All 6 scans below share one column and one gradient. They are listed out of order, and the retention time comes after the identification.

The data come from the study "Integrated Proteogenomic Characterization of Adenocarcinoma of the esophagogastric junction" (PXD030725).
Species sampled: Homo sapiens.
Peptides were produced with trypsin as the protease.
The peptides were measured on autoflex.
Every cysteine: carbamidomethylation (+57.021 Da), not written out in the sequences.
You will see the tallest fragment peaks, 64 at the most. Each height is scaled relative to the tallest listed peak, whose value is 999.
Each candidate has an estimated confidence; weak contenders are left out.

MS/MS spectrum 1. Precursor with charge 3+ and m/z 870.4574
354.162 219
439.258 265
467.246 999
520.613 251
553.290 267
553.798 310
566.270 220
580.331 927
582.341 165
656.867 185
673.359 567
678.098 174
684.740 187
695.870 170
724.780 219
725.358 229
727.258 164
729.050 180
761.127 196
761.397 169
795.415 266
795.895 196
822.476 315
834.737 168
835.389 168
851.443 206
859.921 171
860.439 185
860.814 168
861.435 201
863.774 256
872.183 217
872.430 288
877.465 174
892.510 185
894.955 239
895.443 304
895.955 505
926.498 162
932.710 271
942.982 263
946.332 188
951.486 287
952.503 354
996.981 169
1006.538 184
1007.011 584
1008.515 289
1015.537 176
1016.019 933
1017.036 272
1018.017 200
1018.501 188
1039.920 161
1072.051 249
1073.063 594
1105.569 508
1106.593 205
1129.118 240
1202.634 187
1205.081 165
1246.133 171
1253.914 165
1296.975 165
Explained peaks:
673.359,y5
1008.515,y8 +PTH
1105.569,y9 +P
553.290,y9²⁺
695.870,y12²⁺ +GLD
795.415,y14²⁺ +AQ
894.955,y16²⁺ +AQ
951.486,y17²⁺ +L
1015.537,y18²⁺ +Q
1072.051,y19²⁺ +L
354.162,b3 +[-17.0265]-QLE
467.246,b4 +I
580.331,b5 +L
892.510,b8 +QLA
942.982,y17-NH3²⁺
1006.538,y18-H2O²⁺
1007.011,y18-NH3²⁺
1202.634,b11-NH3
Candidates, best first:
- [-17.0265]-QLEILQLAQAQGLDPPTHHFELK - 99%
Recorded at 81.2 min

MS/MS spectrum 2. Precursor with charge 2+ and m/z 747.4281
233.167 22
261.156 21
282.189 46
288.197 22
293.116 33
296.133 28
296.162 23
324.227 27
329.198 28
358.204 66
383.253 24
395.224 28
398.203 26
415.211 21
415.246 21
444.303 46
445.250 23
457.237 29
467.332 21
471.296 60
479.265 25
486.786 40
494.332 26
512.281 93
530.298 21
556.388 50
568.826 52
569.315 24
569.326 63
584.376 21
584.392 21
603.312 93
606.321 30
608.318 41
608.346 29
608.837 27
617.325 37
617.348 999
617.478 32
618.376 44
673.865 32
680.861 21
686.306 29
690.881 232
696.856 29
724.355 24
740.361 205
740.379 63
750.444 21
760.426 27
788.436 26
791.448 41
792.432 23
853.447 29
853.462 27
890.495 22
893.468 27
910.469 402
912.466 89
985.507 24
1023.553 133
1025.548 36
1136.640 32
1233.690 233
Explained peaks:
603.312,y5
740.361,y6 +H
853.447,y7 +L
910.469,y8 +G
1023.553,y9 +L
512.281,y9²⁺
1136.640,y10 +L
568.826,y10²⁺
1233.690,y11 +P
617.348,y11²⁺
690.881,y12²⁺ +F
261.156,b2 +IF
471.296,b4 +PL
584.376,b5 +L
457.237,y4-NH3
608.346,y11-H2O²⁺
608.837,y11-NH3²⁺
233.167,a2
324.227,int. PLL
494.332,int. PLLGL
569.326,y10²⁺ iso1
Candidates, best first:
- IFPLLGLHEEGLR - 99%
Recorded at 65.5 min

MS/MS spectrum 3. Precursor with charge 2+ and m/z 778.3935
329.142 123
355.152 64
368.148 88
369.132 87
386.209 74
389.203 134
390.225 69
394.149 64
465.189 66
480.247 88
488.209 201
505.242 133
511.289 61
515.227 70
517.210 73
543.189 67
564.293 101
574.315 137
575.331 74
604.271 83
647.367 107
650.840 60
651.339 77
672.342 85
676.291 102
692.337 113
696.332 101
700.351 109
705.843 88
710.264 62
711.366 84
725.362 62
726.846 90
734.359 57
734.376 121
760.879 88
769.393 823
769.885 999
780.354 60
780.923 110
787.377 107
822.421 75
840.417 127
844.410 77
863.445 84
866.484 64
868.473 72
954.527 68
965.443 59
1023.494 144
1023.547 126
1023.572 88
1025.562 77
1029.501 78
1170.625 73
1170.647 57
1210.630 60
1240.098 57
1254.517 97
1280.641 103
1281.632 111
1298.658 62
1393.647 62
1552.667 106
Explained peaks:
574.315,y5
711.366,y6 +H
1023.547,y9 +ALQ
1170.625,y10 +F
1298.658,y12 +AG
329.142,b3 +QEA
604.271,b6 +GFA
1280.641,b12
386.209,y3-H2O
822.421,y7-NH3
1210.630,y11-NH3
1281.632,y12-NH3
705.843,y13-NH3²⁺
368.148,b4-H2O
369.132,b4-NH3
515.227,b5-H2O
965.443,b9-NH3
696.332,b13-H2O²⁺
769.393,parent-H2O²⁺
769.885,parent-NH3²⁺
Candidates, best first:
- QEAGFALQHGLQEK - 99%
Recorded at 29.0 min

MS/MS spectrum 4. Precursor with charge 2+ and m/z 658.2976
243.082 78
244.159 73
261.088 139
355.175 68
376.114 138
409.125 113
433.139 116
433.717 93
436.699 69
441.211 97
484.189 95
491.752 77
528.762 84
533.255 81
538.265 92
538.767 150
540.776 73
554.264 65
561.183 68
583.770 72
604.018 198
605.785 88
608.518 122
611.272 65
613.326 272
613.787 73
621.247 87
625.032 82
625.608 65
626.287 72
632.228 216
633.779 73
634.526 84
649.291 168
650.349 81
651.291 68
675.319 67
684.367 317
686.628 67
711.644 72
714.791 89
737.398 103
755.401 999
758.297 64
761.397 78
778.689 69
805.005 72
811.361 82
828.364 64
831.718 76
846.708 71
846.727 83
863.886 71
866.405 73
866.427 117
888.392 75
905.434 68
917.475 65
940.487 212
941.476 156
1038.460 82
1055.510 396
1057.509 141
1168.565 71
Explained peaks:
613.326,y5
684.367,y6 +A
755.401,y7 +A
940.487,y9 +GQ
1055.510,y10 +D
261.088,b2 +ME
376.114,b3 +D
433.139,b4 +G
632.228,b6 +QA
737.398,y7-H2O
866.427,y8-NH3
433.717,y8-NH3²⁺
583.770,y11-H2O²⁺
243.082,b2-H2O
649.291,parent-H2O²⁺
Candidates, best first:
- MEDGQAAESLHK - 99%
Recorded at 9.9 min

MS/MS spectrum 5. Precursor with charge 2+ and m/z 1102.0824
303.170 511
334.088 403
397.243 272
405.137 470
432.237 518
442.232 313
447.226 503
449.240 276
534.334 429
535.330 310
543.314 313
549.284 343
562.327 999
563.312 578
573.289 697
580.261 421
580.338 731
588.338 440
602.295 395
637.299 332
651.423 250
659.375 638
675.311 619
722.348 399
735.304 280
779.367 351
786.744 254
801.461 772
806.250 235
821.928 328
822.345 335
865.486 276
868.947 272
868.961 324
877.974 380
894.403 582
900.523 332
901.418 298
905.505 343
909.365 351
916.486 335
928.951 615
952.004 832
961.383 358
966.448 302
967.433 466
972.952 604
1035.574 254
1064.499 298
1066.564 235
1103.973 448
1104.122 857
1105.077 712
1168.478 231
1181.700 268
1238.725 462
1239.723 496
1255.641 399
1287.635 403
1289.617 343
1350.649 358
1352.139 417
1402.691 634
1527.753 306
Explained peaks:
659.375,y5
801.461,y7 +AA
900.523,y8 +V
1181.700,y11 +PLA
1238.725,y12 +G
877.974,y17²⁺
449.240,b4
562.327,b5 +L
722.348,b6 +C
779.367,b7 +G
894.403,b8 +D
1402.691,b14
868.961,y17-H2O²⁺
1239.723,y12 iso1
Candidates, best first:
- SITFLCGDAGPLAVAAVLYHK - 99%
Recorded at 82.0 min

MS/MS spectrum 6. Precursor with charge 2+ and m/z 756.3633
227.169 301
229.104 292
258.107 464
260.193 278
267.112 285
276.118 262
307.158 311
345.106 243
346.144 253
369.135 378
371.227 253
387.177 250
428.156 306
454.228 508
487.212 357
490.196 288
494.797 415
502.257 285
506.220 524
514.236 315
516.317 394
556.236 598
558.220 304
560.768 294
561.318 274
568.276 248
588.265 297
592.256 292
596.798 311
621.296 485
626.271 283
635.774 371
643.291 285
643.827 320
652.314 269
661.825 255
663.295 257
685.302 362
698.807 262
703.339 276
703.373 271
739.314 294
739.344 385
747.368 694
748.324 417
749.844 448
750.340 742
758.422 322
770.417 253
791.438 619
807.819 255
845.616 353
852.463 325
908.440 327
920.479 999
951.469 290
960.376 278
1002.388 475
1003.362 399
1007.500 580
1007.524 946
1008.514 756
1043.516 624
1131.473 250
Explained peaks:
260.193,y2 +IK
516.317,y4 +QQ
791.438,y6 +FQ
920.479,y7 +E
1007.524,y8 +S
276.118,b3 +SST
592.256,b6 +TQS
371.227,y3-NH3
258.107,b3-H2O
487.212,b5-H2O
747.368,parent-H2O²⁺
Candidates, best first:
- SSTTQSEFQQQIK - 99%
Recorded at 21.1 min